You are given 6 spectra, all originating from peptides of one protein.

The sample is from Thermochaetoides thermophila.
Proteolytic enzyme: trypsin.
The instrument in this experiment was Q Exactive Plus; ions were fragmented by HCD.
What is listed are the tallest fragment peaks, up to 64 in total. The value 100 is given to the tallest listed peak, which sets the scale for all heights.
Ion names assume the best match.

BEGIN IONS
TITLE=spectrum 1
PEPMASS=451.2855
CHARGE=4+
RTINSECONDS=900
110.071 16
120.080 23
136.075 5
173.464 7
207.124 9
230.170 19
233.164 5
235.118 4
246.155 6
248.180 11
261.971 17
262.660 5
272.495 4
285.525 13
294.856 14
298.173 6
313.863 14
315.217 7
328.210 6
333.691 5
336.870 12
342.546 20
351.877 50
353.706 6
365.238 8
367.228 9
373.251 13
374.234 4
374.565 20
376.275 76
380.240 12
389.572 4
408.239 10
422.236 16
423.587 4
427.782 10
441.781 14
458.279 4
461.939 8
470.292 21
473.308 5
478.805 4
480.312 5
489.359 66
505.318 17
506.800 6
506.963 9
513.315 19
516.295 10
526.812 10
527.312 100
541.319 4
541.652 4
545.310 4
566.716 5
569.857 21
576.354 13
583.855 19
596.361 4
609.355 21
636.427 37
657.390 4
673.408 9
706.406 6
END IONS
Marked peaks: 376.28 y1, 489.36 y2, 636.43 y3, 373.25 b3++, 441.78 b4++, 294.86 b4+++, 470.29 b5++, 313.86 b5+++, 527.31 b6++, 351.88 b6+++, 583.86 b7++, 389.57 b7+++, 657.39 b8++, 110.07 immonium H, 120.08 immonium F, 230.17 tag ion
Potential peptides:
1. (+229.16)-K(+229.16)TGHGNIFIK(+229.16) [0.99]

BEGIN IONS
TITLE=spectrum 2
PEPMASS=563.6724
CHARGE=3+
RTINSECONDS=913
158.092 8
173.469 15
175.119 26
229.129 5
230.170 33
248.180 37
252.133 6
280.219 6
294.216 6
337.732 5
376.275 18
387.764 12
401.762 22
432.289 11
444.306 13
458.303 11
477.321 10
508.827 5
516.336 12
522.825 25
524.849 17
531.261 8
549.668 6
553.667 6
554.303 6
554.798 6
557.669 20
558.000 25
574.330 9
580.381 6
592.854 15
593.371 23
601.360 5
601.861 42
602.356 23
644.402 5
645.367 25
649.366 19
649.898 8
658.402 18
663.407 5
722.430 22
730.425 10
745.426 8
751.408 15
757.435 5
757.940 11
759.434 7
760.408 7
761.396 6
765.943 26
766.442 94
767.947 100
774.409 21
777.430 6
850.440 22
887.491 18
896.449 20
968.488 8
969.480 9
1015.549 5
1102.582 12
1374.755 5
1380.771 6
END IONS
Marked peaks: 175.12 y1, 574.33 y5, 645.37 y6, 774.41 y7, 887.49 y8, 1015.55 y9, 1102.58 y10, 294.22 b1++, 337.73 b2++, 401.76 b3++, 458.30 b4++, 522.83 b5++, 601.86 b7++, 658.40 b8++, 722.43 b9++, 158.09 y1-NH3, 229.13 y2-NH3, 592.85 b7-H2O++, 557.67 precursor-H2O+++, 558.00 precursor-NH3+++, 230.17 tag ion
Potential peptides:
1. (+229.16)-K(+229.16)SQLEASIQAR [0.99]

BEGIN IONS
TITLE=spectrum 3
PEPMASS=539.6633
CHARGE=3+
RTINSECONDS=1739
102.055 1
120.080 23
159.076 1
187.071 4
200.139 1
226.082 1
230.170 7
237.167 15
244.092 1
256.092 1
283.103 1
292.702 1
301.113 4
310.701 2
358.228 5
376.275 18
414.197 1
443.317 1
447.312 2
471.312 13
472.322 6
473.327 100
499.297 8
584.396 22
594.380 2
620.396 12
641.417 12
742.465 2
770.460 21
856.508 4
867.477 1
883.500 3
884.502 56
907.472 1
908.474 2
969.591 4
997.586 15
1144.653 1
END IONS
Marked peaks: 376.28 y1, 473.33 y2, 237.17 y2++, 620.40 y3, 310.70 y3++, 358.23 b1, 471.31 b2, 584.40 b3, 641.42 b4, 770.46 b5, 884.50 b6, 997.59 b7, 1144.65 b8, 867.48 b6-NH3, 443.32 a2, 742.47 a5, 856.51 a6, 969.59 a7, 159.08 int(GE-CO), 187.07 int(GE), 226.08 int(EN-H2O), 244.09 int(EN), 283.10 int(GEN-H2O), 301.11 int(GEN), 414.20 int(LGEN), 102.06 immonium E, 120.08 immonium F, 230.17 tag ion
Potential peptides:
1. (+229.16)-QILGENLFPK(+229.16) [0.99]

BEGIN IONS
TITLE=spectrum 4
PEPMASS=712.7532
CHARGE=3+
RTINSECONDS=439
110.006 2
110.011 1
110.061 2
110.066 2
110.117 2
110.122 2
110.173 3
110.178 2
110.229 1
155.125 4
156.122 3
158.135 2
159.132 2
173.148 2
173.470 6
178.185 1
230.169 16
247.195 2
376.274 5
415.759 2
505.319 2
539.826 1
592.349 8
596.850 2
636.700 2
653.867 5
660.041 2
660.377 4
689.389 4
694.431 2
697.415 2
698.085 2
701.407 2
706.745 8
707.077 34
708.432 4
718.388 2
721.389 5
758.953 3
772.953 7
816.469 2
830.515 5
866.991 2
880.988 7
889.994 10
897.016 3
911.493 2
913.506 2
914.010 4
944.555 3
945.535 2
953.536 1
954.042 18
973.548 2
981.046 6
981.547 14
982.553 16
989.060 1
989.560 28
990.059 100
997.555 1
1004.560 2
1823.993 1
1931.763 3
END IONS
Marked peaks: 376.27 y1, 505.32 y2, 592.35 y3, 721.39 y4, 539.83 y5++, 596.85 y6++, 653.87 y7++, 718.39 y8++, 897.02 y9++, 830.52 b3, 415.76 b3++, 944.56 b4, 708.43 b6++, 772.95 b7++, 816.47 b8++, 880.99 b9++, 706.75 precursor-H2O+++, 707.08 precursor-NH3+++, 230.17 tag ion
Potential peptides:
1. (+229.16)-NK(+229.16)ENNK(+229.16)ESEK(+229.16) [0.99]

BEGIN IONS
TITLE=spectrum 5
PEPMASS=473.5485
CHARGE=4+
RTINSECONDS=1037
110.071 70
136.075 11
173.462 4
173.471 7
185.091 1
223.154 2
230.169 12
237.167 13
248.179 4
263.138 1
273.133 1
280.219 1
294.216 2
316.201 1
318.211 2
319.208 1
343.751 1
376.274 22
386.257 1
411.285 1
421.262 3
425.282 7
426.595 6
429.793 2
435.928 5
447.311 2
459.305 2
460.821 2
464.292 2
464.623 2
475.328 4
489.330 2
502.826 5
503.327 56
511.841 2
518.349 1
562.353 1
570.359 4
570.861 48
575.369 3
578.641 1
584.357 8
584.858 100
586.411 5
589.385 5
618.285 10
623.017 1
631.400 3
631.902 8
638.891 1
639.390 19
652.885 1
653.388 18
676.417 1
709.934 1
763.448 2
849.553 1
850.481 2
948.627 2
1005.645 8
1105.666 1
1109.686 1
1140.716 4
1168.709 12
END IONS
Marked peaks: 376.27 y1, 237.17 y2++, 586.41 y3, 652.89 y9++, 294.22 b1++, 343.75 b2++, 849.55 b3, 425.28 b3++, 948.63 b4, 1005.65 b5, 503.33 b5++, 1168.71 b6, 584.86 b6++, 653.39 b7++, 435.93 b7+++, 709.93 b8++, 1140.72 a6, 263.14 int(VY), 110.07 immonium H, 136.08 immonium Y, 230.17 tag ion
Potential peptides:
1. (+229.16)-K(+229.16)VYVGYHIPK(+229.16) [0.99]

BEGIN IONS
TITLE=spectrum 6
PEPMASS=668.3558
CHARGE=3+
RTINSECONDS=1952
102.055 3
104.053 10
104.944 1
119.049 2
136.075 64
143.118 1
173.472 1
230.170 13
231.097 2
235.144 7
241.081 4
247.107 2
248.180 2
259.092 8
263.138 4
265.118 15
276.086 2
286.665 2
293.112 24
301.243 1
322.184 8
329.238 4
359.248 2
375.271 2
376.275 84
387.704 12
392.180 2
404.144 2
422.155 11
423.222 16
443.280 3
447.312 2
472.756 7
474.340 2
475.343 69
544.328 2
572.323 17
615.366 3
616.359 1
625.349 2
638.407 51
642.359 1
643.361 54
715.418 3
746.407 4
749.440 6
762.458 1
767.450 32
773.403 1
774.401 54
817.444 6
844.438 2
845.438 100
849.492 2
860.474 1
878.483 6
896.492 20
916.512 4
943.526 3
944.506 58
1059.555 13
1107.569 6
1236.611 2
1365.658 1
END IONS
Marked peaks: 376.28 y1, 475.34 y2, 638.41 y3, 767.45 y4, 896.49 y5, 1059.56 y6, 329.24 b1, 443.28 b2, 572.32 b3, 643.36 b4, 774.40 b5, 845.44 b6, 944.51 b7, 1107.57 b8, 1236.61 b9, 1365.66 b10, 359.25 y1-NH3, 749.44 y4-H2O, 878.48 y5-H2O, 625.35 b4-H2O, 301.24 a1, 544.33 a3, 615.37 a4, 746.41 a5, 817.44 a6, 916.51 a7, 231.10 int(EE-CO), 235.14 int(VY-CO), 241.08 int(EE-H2O), 259.09 int(EE), 263.14 int(VY), 265.12 int(YE-CO), 293.11 int(YE), 392.18 int(VYE), 404.14 int(YEE-H2O), 422.16 int(YEE), 102.06 immonium E, 104.05 immonium M, 136.08 immonium Y, 230.17 tag ion
Potential peptides:
1. (+229.16)-VNEAMAVYEEYVK(+229.16) [0.99]

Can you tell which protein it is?
Polyadenylate-binding protein (CTHT_0042990, G0SAP2, Chaetomium thermophilum).

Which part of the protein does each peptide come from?
KTGHGNIFIK (152-161), KVYVGYHIPK (225-234), NKENNKESEK (397-406), KSQLEASIQAR (476-486), QILGENLFPK (685-694), VNEAMAVYEEYVK (732-744).

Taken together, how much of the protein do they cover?
A total of 64 of 777 residues (8%).